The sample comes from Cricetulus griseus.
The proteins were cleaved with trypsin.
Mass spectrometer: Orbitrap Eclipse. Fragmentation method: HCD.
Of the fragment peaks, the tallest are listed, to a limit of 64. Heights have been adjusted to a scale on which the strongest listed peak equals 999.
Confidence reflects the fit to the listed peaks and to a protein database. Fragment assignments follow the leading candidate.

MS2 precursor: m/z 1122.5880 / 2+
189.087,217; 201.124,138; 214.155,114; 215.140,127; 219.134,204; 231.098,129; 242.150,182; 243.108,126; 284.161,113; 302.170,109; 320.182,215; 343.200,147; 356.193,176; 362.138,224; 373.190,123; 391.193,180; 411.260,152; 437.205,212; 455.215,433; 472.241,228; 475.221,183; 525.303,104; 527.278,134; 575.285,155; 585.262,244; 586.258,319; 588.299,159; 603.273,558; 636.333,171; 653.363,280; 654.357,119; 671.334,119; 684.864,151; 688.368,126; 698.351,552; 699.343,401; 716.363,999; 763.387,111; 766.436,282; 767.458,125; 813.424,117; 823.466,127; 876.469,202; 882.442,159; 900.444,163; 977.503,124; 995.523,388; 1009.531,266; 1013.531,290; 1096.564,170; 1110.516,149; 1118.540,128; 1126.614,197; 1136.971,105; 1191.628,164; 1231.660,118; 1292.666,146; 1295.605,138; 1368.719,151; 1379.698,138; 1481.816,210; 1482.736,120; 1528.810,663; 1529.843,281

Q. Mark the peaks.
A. [(219.13, "y2"), (320.18, "y3"), (763.39, "y8"), (876.47, "y9"), (1231.66, "y12"), (1528.81, "y15"), (242.15, "b2"), (343.20, "b3"), (472.24, "b4"), (603.27, "b5"), (716.36, "b6"), (813.42, "b7"), (900.44, "b8"), (1013.53, "b9"), (1126.61, "b10"), (1368.72, "b12"), (1481.82, "b13"), (201.12, "y2-H2O"), (302.17, "y3-H2O"), (455.22, "b4-NH3"), (585.26, "b5-H2O"), (586.26, "b5-NH3"), (698.35, "b6-H2O"), (699.34, "b6-NH3"), (882.44, "b8-H2O"), (995.52, "b9-H2O"), (214.16, "a2"), (575.29, "a5"), (688.37, "a6"), (189.09, "int TS"), (215.14, "int LT"), (231.10, "int TE"), (243.11, "int NQ"), (356.19, "int LNQ"), (362.14, "int TEM"), (411.26, "int LPSI"), (475.22, "int LTEM"), (525.30, "int PSILN"), (653.36, "int PSILNQ")]

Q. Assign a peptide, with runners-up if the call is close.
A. QLTEMLPSILNQLGADSLTSL (99%)

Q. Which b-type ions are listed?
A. b2, b3, b4, b5, b6, b7, b8, b9, b10, b12 and b13.

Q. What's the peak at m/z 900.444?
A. The m/z 900.444 peak is b8, meaning the first 8 residues (QLTEMLPS), charge 1+.

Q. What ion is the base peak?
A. m/z 716.363 corresponds to b6, i.e. the first 6 residues (QLTEML), charge 1+.